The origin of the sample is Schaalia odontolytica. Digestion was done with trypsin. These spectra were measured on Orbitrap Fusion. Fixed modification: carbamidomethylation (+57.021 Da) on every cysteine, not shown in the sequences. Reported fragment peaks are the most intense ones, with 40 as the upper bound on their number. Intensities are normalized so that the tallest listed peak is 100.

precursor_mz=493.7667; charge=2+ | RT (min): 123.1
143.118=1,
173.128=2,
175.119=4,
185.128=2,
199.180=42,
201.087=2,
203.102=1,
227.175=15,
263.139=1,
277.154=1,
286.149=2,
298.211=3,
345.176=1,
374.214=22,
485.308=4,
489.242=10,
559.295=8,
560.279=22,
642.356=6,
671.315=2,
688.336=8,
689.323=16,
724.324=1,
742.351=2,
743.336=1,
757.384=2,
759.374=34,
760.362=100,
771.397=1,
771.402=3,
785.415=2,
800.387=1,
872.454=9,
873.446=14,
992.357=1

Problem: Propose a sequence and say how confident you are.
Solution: IIAEANAER, very strong

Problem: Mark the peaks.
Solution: 175.119 = y1, 185.128 = IA internal, 199.180 = a2, 201.087 = AE internal, 227.175 = b2, 286.149 = y2-18, 298.211 = b3, 489.242 = y4, 560.279 = y5, 671.315 = y6-18, 689.323 = y6, 742.351 = y7-18, 743.336 = y7-17, 760.362 = y7, 873.446 = y8

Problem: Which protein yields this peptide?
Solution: Cell wall synthesis protein Wag31 (NCTC9935_01500, A0A2X0VQK2), residues 127 to 135 (shared; other genes: 1).

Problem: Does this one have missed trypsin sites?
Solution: No missed cleavages.

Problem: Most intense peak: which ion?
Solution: m/z: 760.362 | Ion: y7 | Description: the last 7 residues (AEANAER), charge 1+

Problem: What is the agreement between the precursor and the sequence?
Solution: Calc. m/z 493.7669, error -0.4 ppm.